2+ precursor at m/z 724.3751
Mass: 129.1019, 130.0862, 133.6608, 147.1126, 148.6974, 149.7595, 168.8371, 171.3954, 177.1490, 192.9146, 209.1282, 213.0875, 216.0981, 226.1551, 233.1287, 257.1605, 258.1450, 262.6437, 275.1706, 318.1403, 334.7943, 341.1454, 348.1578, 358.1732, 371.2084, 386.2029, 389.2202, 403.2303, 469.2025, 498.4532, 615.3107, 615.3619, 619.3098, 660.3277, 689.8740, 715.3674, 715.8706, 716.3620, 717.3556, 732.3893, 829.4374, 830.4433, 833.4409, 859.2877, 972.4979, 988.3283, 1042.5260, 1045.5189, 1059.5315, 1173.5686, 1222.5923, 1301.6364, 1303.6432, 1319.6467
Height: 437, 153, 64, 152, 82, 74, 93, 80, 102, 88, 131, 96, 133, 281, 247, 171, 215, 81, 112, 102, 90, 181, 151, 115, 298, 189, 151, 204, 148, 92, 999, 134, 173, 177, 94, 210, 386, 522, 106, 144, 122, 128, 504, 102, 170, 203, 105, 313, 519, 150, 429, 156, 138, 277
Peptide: KPYSE(me)LTPDQQK - 0.90
Modified residues: methylation on E5 | Chemical formula: C64H102N16O22 | Error: +0.1 ppm | Explained intensity: 75% | Bonds covered: 10 of 11 | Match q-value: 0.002 | Observed mass: 1446.736 Da
Annotation: 129.1019 is y1-H2O, 130.0862 is y1-NH3, 147.1126 is y1, 209.1282 is b2-NH3, 213.0875 is internal-PD, 226.1551 is b2, 257.1605 is y2-H2O, 258.1450 is y2-NH3, 275.1706 is y2, 341.1454 is internal-PDQ, 348.1578 is internal-PYS, 371.2084 is b3-H2O, 386.2029 is y3-NH3, 389.2202 is b3, 403.2303 is y3, 469.2025 is internal-PDQQ, 615.3107 is y5, 619.3098 is b5, 660.3277 is y11(2+), 715.3674 is prec-H2O(2+), 716.3620 is y6, 732.3893 is b6, 829.4374 is y7, 830.4433 is y7 13C, 833.4409 is b7, 972.4979 is y8, 1045.5189 is b9, 1059.5315 is y9, 1173.5686 is b10, 1222.5923 is y10, 1301.6364 is b11, 1319.6467 is y11

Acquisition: Sample: Flavobacterium johnsoniae UW101. The sample: strain: UW101; extract: SDS-PAGE gel bands, trypsin digest. Cleavage enzyme: trypsin. The instrument used was Orbitrap Fusion Lumos.